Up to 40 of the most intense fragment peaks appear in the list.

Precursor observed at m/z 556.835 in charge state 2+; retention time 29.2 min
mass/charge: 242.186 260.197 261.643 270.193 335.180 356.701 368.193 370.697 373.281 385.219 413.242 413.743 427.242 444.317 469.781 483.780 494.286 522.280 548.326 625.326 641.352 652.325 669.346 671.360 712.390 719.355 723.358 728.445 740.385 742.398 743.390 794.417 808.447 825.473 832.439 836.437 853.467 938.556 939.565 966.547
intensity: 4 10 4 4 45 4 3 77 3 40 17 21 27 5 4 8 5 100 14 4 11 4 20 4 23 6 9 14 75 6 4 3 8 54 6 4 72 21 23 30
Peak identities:
260.197 → y2
373.281 → y3
444.317 → y4
728.445 → y6
270.193 → b2
385.219 → b3
522.280 → b4
261.643 → b4^2
669.346 → b5
335.180 → b5^2
740.385 → b6
370.697 → b6^2
853.467 → b7
427.242 → b7^2
966.547 → b8
483.780 → b8^2
242.186 → y2-18
825.473 → y7-18
938.556 → y8-18
469.781 → y8-18^2
368.193 → b3-17
652.325 → b5-17
723.358 → b6-17
836.437 → b7-17
494.286 → a4
641.352 → a5
712.390 → a6
548.326 → parent-17^2
939.565 → y8-18 13C
Putative peptide: RLDHFAIIK
Probability correct: 99%
Mods: none | Molecular formula: C52H85N15O12 | Theoretical neutral mass: 1111.6502 Da | Bond coverage: 7 of 8 | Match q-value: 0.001 | Cleavage: one end was not made by the enzyme | Order not fixed by the main ion series: R1-L2

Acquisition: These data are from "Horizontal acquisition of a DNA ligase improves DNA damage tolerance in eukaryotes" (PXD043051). Sample species: Adineta vaga. The peptides result from digestion with trypsin. Spectrometer: timsTOF Pro.